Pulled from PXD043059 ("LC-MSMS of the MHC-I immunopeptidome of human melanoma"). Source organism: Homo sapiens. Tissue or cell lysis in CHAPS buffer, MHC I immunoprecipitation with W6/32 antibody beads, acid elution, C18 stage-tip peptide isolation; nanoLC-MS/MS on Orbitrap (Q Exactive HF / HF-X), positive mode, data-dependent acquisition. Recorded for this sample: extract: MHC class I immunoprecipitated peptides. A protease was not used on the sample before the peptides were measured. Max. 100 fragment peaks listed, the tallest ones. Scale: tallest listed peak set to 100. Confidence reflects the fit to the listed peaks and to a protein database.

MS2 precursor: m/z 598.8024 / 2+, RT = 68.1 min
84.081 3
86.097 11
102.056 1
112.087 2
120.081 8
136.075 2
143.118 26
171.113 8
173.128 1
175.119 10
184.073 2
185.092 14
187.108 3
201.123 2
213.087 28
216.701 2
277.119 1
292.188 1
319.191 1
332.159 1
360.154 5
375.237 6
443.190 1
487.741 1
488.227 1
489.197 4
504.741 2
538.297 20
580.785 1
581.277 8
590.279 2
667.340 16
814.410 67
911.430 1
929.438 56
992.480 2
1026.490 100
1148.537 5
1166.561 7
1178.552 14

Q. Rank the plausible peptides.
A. AVPDFEYSIR [very strong]

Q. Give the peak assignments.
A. imm. L/I at 86.097, imm. E at 102.056, imm. R-17 at 112.087, imm. F at 120.081, imm. Y at 136.075, a2 at 143.118, b2 at 171.113, internal SI-28 at 173.128, y1 at 175.119, internal PD-28 at 185.092, internal SI at 201.123, internal PD at 213.087, internal FE at 277.119, internal PDF at 360.154, y3 at 375.237, internal PDFE at 489.197, y8-18^2 at 504.741, y4 at 538.297, y5 at 667.340, y6 at 814.410, y7-18 at 911.430, y7 at 929.438, y8 at 1026.490

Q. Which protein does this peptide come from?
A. Kelch-like protein 8 (KLHL8, Q9P2G9), residues 300 to 309.

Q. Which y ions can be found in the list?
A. y1, y3, y4, y5, y6, y7 and y8.